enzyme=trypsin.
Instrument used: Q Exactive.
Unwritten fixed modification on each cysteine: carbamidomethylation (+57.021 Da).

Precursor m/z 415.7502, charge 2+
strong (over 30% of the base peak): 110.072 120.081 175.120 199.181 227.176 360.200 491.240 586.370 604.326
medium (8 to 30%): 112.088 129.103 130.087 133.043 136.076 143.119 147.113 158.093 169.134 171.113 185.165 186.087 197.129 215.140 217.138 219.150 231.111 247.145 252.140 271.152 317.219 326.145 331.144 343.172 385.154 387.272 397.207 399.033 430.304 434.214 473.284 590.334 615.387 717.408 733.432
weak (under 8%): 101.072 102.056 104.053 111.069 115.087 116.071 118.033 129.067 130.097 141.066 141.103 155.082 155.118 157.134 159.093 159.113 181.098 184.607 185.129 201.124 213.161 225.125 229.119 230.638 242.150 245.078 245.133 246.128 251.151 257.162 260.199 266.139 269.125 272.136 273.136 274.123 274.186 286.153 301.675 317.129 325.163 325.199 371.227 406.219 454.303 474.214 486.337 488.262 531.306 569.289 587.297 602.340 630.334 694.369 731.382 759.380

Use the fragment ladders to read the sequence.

Neutral mass 829.486 Da (precursor m/z 415.7502, 2+).

y series | from C-terminus | start H2O + H+ (19.018):
y1 175.120: +156.102 = R
y3 360.200: +185.080 = a gap (could be A + N, or G + Q, in either order)
y4 491.240: +131.040 = M
y5 604.326: +113.086 = L/I
y6 717.408: +113.082 = L/I
The last y ion falls 113.09 short of MH+, which corresponds to L/I

Combined: LLLM<gap 185.080>R. These steps give only the mass of each gap. Read L as L or I.

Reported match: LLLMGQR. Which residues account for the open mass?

GQ weighs 185.080, for the gap of 185.080.
Calculated mass 829.484 Da; observed 829.486 Da.

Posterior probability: 99%
Explained peaks: {"y1": 175.120, "y3": 360.200, "y4": 491.240, "y4^2": 246.128, "y5": 604.326, "y6": 717.408, "b2": 227.176, "y1-NH3": 158.093, "y2-NH3": 286.153, "y3-NH3": 343.172, "y4-NH3": 474.214, "y5-NH3": 587.297, "a2": 199.181, "internal MGQ": 317.129, "immonium Q": 101.072, "immonium M": 104.053, "immonium R-NH3": 112.088}